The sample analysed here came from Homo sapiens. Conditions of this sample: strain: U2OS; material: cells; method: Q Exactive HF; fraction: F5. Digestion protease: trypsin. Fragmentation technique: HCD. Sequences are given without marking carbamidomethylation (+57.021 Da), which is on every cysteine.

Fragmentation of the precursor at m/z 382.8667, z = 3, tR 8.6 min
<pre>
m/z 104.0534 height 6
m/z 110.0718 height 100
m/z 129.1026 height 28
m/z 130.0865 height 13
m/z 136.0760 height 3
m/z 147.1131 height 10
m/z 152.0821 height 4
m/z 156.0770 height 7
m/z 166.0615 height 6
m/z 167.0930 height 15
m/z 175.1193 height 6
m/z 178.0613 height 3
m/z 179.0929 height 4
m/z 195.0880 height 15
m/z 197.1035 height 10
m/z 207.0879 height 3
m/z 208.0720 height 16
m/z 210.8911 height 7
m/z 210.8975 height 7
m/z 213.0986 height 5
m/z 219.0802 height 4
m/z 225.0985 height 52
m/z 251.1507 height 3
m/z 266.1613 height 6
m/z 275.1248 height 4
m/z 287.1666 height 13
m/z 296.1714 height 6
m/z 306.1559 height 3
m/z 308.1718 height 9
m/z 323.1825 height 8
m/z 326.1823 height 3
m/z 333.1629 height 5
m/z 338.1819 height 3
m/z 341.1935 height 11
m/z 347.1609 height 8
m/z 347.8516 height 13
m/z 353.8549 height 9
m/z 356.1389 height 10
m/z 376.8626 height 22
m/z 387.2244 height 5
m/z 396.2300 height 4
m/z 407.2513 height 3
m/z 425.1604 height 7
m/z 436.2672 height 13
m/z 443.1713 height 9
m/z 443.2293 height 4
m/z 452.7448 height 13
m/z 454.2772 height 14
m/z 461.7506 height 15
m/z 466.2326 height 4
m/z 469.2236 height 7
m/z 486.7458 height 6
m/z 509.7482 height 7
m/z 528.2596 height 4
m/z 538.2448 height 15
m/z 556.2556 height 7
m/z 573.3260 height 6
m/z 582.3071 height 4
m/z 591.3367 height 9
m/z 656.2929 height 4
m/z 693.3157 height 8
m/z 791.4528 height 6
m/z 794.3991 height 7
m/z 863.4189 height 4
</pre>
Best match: SHMSIHIGHK
Conf.: almost certain
Mods: none; Theoretical neutral mass: 1145.5764 Da; Cleavages seen: 9 of 9; Precursor neutral mass: 1145.578 Da; Residues whose order the peaks leave open: none
Peak assignments: 110.0718 = imm H; 225.0985 = b2; 129.1026 = y1-H2O; 376.8626 = precursor-H2O^3; 461.7506 = y8^2; 167.0930 = internal-GH-CO; 538.2448 = b5-H2O; 195.0880 = internal-GH; 454.2772 = y4; 452.7448 = y8-H2O^2; 130.0865 = y1-NH3; 436.2672 = y4-H2O; 341.1935 = y3; 356.1389 = b3; 197.1035 = a2; 147.1131 = y1; 443.1713 = b4; 353.8549 = y9^3; 591.3367 = y5; 308.1718 = y8^3; 347.1609 = b6^2; 323.1825 = y3-H2O; 693.3157 = b6; 425.1604 = b4-H2O; 469.2236 = internal-HMSI; 556.2556 = b5; 791.4528 = y7; 104.0534 = imm M; 266.1613 = y2-H2O; 296.1714 = y5^2; 387.2244 = y7-H2O^2; 396.2300 = y7^2; 863.4189 = b8; 219.0802 = internal-MS; 528.2596 = a5; 207.0879 = b2-H2O; 251.1507 = internal-IH; 338.1819 = internal-SIH